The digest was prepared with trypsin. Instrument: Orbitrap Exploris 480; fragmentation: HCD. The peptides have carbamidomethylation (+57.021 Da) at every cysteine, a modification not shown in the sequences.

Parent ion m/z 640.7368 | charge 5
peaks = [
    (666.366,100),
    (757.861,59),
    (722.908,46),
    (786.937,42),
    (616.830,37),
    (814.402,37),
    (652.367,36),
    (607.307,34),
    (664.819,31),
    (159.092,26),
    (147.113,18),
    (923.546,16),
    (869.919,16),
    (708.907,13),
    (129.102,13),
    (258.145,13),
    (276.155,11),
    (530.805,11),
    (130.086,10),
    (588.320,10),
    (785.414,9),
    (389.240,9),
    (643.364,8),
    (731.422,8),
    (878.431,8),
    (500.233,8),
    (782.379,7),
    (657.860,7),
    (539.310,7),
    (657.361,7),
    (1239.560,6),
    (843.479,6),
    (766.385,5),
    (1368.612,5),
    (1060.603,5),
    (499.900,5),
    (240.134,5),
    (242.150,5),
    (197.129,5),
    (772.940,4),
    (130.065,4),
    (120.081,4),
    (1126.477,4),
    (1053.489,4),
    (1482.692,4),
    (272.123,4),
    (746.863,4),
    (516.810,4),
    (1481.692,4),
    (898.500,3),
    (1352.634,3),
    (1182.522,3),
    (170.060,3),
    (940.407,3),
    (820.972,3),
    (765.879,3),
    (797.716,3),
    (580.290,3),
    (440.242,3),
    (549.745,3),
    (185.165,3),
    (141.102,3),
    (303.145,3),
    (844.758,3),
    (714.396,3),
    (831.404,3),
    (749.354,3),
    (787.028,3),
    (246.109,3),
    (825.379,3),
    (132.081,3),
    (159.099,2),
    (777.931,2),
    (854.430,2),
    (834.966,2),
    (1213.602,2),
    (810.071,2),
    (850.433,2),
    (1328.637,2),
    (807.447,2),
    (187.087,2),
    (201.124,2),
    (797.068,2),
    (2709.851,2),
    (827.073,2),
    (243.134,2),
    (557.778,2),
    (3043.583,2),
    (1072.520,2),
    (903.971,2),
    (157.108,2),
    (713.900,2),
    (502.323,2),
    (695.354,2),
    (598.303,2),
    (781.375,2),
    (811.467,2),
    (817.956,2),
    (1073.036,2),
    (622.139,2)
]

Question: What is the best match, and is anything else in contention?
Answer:
* RPWVLASLHN[Deamidated]GVIQLWDYRMCTLLEK - 0.99

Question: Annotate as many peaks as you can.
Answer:
147.11	y1
276.16	y2
389.24	y3
502.32	y4
1213.60	y9
607.31	y9²⁺
1328.64	y10
664.82	y10²⁺
757.86	y11²⁺
814.40	y12²⁺
878.43	y13²⁺
440.24	b3
539.31	b4
923.55	b8
1060.60	b9
530.81	b9²⁺
588.32	b10²⁺
616.83	b11²⁺
666.37	b12²⁺
722.91	b13²⁺
786.94	b14²⁺
843.48	b15²⁺
129.10	y1-H2O
130.09	y1-NH3
258.15	y2-H2O
598.30	y9-H2O²⁺
749.35	y11-NH3²⁺
869.92	y13-NH3²⁺
657.36	b12-H2O²⁺
713.90	b13-H2O²⁺
714.40	b13-NH3²⁺
777.93	b14-H2O²⁺
834.97	b15-NH3²⁺
201.12	internal SL
242.15	internal IQ
243.13	internal LE
272.12	internal N[Deamidated]GV
159.09	immonium W
657.86	b12-H2O²⁺ M+1

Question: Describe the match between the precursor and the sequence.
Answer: From the calculated m/z, 640.7367, an error of +0.2 ppm follows.

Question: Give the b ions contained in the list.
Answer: b3, b4, b8, b9, b10, b11, b12, b13, b14 and b15.

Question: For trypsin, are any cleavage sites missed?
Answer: 1 (after R19).

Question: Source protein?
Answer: Coatomer subunit alpha (LOC113495443, A0A7E5VNQ1), residues 21 to 46.